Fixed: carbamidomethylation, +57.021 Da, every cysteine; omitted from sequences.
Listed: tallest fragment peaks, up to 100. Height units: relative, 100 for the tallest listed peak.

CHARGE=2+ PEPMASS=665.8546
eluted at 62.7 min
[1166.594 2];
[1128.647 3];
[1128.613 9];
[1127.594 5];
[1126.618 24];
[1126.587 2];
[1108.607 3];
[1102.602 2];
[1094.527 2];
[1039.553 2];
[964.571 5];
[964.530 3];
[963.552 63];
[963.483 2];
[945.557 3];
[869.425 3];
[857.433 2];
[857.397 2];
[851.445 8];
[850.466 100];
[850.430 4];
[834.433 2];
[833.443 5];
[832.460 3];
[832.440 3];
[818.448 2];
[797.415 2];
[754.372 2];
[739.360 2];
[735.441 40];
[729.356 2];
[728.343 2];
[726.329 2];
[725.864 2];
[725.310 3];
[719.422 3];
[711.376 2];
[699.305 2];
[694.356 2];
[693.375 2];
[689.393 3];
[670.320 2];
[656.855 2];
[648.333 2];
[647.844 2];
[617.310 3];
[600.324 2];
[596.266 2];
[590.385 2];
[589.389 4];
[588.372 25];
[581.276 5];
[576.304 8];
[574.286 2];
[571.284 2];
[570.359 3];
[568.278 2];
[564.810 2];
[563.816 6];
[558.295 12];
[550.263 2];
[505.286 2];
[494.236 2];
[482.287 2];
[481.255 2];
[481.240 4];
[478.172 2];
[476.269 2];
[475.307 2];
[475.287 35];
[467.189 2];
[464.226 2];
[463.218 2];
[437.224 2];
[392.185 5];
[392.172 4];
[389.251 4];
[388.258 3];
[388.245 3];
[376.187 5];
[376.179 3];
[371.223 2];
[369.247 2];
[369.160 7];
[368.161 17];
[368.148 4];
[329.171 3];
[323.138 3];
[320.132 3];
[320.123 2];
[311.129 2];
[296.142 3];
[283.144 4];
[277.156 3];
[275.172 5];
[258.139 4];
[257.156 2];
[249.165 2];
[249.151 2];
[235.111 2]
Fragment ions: y2 275.17, int. YL 277.16, b3 368.16, y3-NH3 371.22, int. LDF 376.19, y3 388.26, int. YLD 392.19, int. DFLS 463.22, y4 475.29, b4 481.24, y8++ 482.29, y9++ 563.82, a5 568.28, y5-H2O 570.36, y5 588.37, b5 596.27, p-H2O++ 656.86, y6 735.44, y7-H2O 832.46, y7-NH3 833.44, y7 850.47, y8-H2O 945.56, y8 963.55, y9-H2O 1108.61, y9 1126.62, b10-H2O 1166.59
Peptide call: GFYLDFLSLQK
Match probability: 0.99
Elemental formula: C65H95N13O17; Calculated monoisotopic mass: 1329.6969 Da; Error: -1.7 ppm; Bond coverage: 8 of 10; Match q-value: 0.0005; Source protein: 2-aminoethylphosphonate--pyruvate transaminase (NEF87_002045, A0ABY6HQH5); Protein's organism: Candidatus Lokiarchaeum; Order not fixed by the main ion series: G1-F2, Q10-K11

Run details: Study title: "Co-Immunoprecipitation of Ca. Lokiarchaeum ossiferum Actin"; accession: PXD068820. Species of origin: Candidatus Lokiarchaeum ossiferum. The study asks which proteins interact with the archaeal actin homologue (Lokiactin) in the Asgard archaeon Candidatus Lokiarchaeum ossiferum, as part of work on actin-dependent protrusion dynamics and crawling motility. Formaldehyde-crosslinked enrichment cultures were lysed, and Lokiactin complexes were immunoprecipitated with an anti-Lokiactin antibody, with IgG beads as the negative control, in replicate pull-downs. Sample details: material: formaldehyde-crosslinked cell lysate; treatment: IgG beads (control); extract: immunoprecipitation, on-bead digest. The protein sample was treated with trypsin for digestion. MS used: timsTOF HT.